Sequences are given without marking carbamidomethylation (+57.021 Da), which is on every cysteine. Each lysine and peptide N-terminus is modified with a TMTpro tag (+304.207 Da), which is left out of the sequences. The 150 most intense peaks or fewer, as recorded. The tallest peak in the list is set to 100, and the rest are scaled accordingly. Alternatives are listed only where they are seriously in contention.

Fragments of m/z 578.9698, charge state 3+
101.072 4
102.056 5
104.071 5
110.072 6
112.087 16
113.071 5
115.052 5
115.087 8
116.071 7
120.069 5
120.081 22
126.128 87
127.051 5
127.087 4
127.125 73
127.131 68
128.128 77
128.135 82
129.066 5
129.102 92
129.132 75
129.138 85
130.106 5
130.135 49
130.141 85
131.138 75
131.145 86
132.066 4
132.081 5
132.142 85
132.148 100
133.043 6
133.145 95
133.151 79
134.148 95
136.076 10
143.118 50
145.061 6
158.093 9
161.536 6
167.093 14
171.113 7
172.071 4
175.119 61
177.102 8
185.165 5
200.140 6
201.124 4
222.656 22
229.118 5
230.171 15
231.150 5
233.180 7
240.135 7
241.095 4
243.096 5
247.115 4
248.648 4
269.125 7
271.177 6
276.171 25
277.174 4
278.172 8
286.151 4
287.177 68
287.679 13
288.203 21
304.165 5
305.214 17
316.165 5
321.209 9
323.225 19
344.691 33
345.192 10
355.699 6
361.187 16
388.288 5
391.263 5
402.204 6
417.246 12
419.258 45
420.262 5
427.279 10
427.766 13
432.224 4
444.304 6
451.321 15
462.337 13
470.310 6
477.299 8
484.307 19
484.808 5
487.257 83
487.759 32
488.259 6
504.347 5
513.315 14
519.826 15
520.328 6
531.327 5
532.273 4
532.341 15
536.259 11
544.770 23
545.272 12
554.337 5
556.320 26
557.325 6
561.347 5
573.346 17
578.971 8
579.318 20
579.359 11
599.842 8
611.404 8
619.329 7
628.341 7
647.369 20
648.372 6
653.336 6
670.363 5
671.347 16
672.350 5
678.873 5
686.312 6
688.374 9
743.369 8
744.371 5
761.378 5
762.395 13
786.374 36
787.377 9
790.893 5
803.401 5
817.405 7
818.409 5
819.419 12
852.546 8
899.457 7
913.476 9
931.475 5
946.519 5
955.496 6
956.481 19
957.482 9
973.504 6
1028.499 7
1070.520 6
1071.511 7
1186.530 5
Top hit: NLDDGIDDERLR
Estimated confidence: firm
Runners-up: none found
Precursor error: +0.4 ppm
Matched intensity: 76%
Backbone bonds with an ion: 11 of 11
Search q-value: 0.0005
Observed mass: 1733.888 Da
Residues whose order the peaks leave open: none
What each peak is: 175.119 = y1; 288.203 = y2; 444.304 = y3; 222.656 = y3++; 573.346 = y4; 287.177 = y4++; 688.374 = y5; 344.691 = y5++; 803.401 = y6; 402.204 = y6++; 973.504 = y8; 487.257 = y8++; 544.770 = y9++; 419.258 = b1; 532.341 = b2; 647.369 = b3; 762.395 = b4; 819.419 = b5; 158.093 = y1-NH3; 271.177 = y2-NH3; 427.279 = y3-NH3; 556.320 = y4-NH3; 278.172 = y4-H2O++; 670.363 = y5-H2O; 671.347 = y5-NH3; 786.374 = y6-NH3; 899.457 = y7-NH3; 955.496 = y8-H2O; 956.481 = y8-NH3; 1070.520 = y9-H2O; 1071.511 = y9-NH3; 536.259 = y9-NH3++; 1186.530 = y10-NH3; 391.263 = a1; 504.347 = a2; 578.971 = precursor+++; 143.118 = int GI-CO; 171.113 = int GI; 201.124 = int LD-CO; 229.118 = int LD; 286.151 = int ER; 102.056 = immonium E; 112.087 = immonium R-NH3; 305.214 = tag ion; 126.128 = tag reporter; 127.125 = tag reporter; 127.131 = tag reporter; 128.128 = tag reporter; 128.135 = tag reporter; 129.132 = tag reporter; 129.138 = tag reporter; 130.135 = tag reporter; 130.141 = tag reporter; 131.138 = tag reporter; 131.145 = tag reporter; 132.142 = tag reporter; 132.148 = tag reporter; 133.145 = tag reporter; 133.151 = tag reporter; 134.148 = tag reporter; 287.679 = y4++ isotope; 345.192 = y5++ isotope; 420.262 = b1 isotope; 487.759 = y8++ isotope; 488.259 = y8++ 2nd isotope; 545.272 = y9++ isotope; 557.325 = y4-NH3 isotope; 648.372 = b3 isotope; 672.350 = y5-NH3 isotope; 787.377 = y6-NH3 isotope; 957.482 = y8-NH3 isotope

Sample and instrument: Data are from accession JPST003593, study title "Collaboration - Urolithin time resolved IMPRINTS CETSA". The material is from Homo sapiens. Time-resolved IMPRINTS-CETSA was used to profile changes in protein thermal stability and abundance in HEK293 cells treated with urolithin. Cells from three biological replicates treated with DMSO or urolithin for 30 min, 2 h, 6 h and 12 h were heated and multiplexed with TMT16 labels, and each multiplex was fractionated before LC-MS. The sample: strain: HEK293; material: cells; fraction: 18. The peptides come from proteins digested with trypsin. The fragmentation method was HCD, and the measurements were made on Q Exactive.